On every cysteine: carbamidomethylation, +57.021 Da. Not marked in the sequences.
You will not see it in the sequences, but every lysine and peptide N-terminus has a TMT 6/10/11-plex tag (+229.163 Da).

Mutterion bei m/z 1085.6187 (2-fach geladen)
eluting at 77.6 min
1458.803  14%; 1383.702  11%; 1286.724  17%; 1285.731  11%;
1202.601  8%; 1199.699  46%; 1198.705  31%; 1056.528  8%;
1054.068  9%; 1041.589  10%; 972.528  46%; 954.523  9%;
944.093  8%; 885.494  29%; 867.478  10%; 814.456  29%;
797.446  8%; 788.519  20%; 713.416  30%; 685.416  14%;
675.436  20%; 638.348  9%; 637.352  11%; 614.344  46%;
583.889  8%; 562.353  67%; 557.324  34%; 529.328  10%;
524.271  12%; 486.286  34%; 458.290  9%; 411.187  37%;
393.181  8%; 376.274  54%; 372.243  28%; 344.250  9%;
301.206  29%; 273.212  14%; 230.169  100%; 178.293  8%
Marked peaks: 376.27 -> y1 +K | 562.35 -> y2 +W | 675.44 -> y3 +I | 788.52 -> y4 +L | 1198.71 -> y8 | 1285.73 -> y9 +S | 301.21 -> b1 +A | 372.24 -> b2 +A | 486.29 -> b3 +N | 557.32 -> b4 +A | 614.34 -> b5 +G | 713.42 -> b6 +V | 814.46 -> b7 +T | 885.49 -> b8 +A | 972.53 -> b9 +S | 867.48 -> b8-H2O | 954.52 -> b9-H2O | 273.21 -> a1 | 344.25 -> a2 | 458.29 -> a3 | 529.33 -> a4 | 685.42 -> a6 | 411.19 -> int. PPTD | 524.27 -> int. PPTDL | 637.35 -> int. PPTDLI | 230.17 -> tag ion | 1199.70 -> y8 M+1 | 1286.72 -> y9 M+1
Rank 1: AANAGVTASPPTDLIWK
Certainty: 0.99
Calculated monoisotopic mass: 2169.2199 Da; Mass error: +1.3 ppm; Intensity explained: 88%; Bonds covered: 13 of 16; Order not fixed by the main ion series: P10-D13

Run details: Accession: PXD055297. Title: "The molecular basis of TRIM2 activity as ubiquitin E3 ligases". Species listed for the study: Homo sapiens and Mus musculus. The study identifies ubiquitination substrates of the E3 ligase TRIM2 with ubiquitin-specific proximity labelling and TMT proteomics in transfected HEK293-T cells, maps TMEM106B ubiquitination sites and interactors, and profiles the full proteome of wild type versus TRIM2/TRIM3 double knockout mouse stem cell-derived neurons. Conditions of this sample: method: TMT isobaric labelling, high pH reversed-phase fractionation, nanoLC-MS/MS DDA; fraction: fraction 3. Peptides were generated by digestion with trypsin. Note that fragmentation was by HCD.